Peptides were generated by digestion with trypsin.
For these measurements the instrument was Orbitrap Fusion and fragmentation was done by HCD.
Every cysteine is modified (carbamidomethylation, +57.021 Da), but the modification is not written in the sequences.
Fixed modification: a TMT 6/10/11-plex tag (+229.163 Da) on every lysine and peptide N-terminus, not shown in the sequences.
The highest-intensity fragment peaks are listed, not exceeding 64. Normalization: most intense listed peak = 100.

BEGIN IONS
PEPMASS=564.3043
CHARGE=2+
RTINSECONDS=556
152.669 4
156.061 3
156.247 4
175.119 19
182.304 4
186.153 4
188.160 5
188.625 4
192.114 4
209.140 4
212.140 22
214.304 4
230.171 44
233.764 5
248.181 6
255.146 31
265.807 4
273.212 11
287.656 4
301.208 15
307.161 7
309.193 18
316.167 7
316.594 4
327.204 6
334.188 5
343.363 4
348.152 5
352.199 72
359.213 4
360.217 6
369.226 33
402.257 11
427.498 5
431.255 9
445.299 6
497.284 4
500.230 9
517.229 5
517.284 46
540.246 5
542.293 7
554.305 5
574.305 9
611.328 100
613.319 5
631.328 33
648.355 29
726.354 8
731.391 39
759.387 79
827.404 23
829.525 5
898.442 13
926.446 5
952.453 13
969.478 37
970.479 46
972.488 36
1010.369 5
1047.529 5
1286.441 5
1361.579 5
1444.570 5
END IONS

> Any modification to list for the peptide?
No, none to report.

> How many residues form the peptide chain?
9 residues long.

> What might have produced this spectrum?
1) ATDGGQPPR 0.99

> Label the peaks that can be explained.
175.119 y1, 230.171 whole tag, 255.146 y2-NH3, 273.212 a1, 301.208 b1, 352.199 y3-NH3, 369.226 y3, 402.257 b2, 497.284 y4, 517.284 b3, 554.305 y5, 574.305 b4, 611.328 y6, 613.319 b5-H2O, 631.328 b5, 726.354 y7, 731.391 a6, 759.387 b6, 827.404 y8

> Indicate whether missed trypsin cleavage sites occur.
The peptide contains none.